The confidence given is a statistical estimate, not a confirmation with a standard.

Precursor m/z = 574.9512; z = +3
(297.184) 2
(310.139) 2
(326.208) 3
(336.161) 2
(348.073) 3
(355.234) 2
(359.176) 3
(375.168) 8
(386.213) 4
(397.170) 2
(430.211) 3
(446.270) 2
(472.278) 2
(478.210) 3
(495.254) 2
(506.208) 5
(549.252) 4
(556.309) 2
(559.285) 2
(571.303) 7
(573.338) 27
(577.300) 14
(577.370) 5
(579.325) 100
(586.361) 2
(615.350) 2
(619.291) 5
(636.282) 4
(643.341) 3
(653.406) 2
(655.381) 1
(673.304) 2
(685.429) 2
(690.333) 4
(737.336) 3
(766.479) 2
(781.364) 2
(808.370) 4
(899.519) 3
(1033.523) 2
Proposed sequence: PYNMLAPKATSGTKED (99%)
PTMs: none
Monoisotopic mass: 1721.8294 Da
Error: +1.4 ppm
Matched intensity: 18%
Cleavages seen: 8 of 15
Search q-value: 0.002
Protein: Cytochrome c oxidase subunit 5B, mitochondrial (Cadr_000029869, A0A5N4CDV7)
Neutral mass: 1721.832 Da
Matched peaks: 375.168 (b(3)); 506.208 (b(4)); 619.291 (b(5)); 636.282 (y(6)); 690.333 (b(6)); 549.252 (y(5)); 808.370 (y(8)); 737.336 (y(7)); 478.210 (a(4)); 673.304 (b(6)-NH3); 1033.523 (y(10))

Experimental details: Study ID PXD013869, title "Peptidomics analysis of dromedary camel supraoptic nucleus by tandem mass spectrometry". Organism of origin: Camelus dromedarius. Supraoptic nucleus extracted in aqueous 2,5-dihydroxybenzoic acid; extracts pooled by season, fractionated on C18 HPLC (HFBA) every 2 min; selected fractions analysed by nano-LC (PepMap C18, formic acid/acetonitrile) MS/MS on Bruker Impact HD with CaptiveSpray. Experimental condition: run type: fraction series; material: supraoptic nucleus; setting: winter; extract: aqueous 2,5-dihydroxybenzoic acid extract, C18 HPLC fraction. Digestion enzyme: none used. Spectrometer: impact HD.